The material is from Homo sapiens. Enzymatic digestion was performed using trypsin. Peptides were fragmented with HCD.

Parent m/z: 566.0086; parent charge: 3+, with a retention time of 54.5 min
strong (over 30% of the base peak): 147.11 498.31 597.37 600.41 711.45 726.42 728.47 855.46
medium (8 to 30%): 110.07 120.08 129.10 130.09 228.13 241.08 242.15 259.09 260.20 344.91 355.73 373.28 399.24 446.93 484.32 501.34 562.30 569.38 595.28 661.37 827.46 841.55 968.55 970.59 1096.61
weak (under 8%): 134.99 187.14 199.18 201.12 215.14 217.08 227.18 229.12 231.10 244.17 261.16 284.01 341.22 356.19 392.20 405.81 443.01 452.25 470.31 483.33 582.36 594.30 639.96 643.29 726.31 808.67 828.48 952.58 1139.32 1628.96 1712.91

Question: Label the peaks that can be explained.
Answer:
mz,ion
129.10,y(1)-H2O
130.09,y(1)-NH3
147.11,y(1)
187.14,y(3)^2
199.18,internal IL-CO
201.12,internal EV-CO
227.18,internal IL
228.13,internal QV
229.12,internal EV
231.10,internal EE-CO
241.08,internal EE-H2O
242.15,internal LQ
259.09,internal EE
260.20,y(2)
341.22,internal LQV
356.19,internal QVQ
373.28,y(3)
399.24,b(3)
470.31,a(4)
483.33,y(4)-H2O
484.32,y(4)-NH3
498.31,b(4)
501.34,y(4)
569.38,a(5)
597.37,b(5)
600.41,y(5)
711.45,y(6)-NH3
726.42,b(6)
728.47,y(6)
827.46,a(7)
841.55,y(7)
855.46,b(7)
952.58,y(8)-H2O
968.55,b(8)
970.59,y(8)
1096.61,b(9)

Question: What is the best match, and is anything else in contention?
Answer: RIEVVEELQVQILK
Confidence in the match: near certain

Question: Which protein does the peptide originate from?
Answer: E3 ubiquitin-protein ligase RNF123 (RNF123, Q5XPI4), residues 496 to 509.

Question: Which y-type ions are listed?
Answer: y1, y2, y3, y4, y5, y6, y7 and y8.